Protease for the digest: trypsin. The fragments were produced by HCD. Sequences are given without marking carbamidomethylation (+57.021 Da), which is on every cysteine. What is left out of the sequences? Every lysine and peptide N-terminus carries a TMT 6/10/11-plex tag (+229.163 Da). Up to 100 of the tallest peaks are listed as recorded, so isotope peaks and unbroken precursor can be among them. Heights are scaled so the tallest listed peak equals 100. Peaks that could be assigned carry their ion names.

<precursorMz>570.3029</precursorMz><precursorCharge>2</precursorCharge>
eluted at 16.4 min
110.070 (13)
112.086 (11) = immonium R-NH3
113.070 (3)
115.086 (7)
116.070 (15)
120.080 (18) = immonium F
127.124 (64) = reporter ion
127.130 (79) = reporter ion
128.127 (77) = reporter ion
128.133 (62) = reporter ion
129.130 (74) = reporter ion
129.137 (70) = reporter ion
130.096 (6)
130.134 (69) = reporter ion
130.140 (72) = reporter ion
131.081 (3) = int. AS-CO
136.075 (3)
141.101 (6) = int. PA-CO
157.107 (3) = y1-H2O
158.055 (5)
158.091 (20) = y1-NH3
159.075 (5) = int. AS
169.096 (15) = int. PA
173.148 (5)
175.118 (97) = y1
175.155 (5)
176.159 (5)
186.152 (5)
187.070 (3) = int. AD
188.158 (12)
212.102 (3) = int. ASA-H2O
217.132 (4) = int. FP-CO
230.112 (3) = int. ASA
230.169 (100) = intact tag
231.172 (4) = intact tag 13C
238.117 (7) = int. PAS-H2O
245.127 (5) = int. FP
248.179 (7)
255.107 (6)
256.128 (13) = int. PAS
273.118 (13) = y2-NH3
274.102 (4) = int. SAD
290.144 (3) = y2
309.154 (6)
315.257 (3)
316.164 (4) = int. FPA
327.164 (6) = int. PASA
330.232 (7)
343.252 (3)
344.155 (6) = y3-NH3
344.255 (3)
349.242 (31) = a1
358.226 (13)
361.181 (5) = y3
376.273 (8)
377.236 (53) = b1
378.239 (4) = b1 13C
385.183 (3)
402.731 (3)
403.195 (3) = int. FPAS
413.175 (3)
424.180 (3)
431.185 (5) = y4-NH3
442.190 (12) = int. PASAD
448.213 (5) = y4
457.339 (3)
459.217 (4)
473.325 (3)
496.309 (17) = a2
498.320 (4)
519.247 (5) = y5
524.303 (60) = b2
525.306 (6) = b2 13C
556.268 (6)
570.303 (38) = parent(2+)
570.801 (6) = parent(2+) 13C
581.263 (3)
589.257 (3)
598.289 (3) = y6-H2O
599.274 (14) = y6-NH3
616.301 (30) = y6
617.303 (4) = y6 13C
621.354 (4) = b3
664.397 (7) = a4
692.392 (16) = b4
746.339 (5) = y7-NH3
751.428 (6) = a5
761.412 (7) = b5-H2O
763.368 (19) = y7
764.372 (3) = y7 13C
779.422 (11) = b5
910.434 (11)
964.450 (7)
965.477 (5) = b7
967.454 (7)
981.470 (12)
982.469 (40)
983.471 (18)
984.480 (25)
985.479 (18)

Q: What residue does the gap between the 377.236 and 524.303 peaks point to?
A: The gap equals 147.067 and corresponds to phenylalanine (F), which has a residue mass of 147.068.

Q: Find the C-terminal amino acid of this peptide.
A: R, that is, arginine.

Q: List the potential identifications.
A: FFPASADR
Reliability: confident, 99%
Next best: n/a

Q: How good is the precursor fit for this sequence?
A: With a calculated m/z of 570.3060, the error comes to -5.4 ppm.

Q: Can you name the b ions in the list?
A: b1, b2, b3, b4, b5 and b7.

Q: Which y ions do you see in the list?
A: y1, y2, y3, y4, y5, y6 and y7.

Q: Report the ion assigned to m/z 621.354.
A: The ion observed at m/z 621.354 is b3. It represents the first 3 residues (FFP), charge 1+.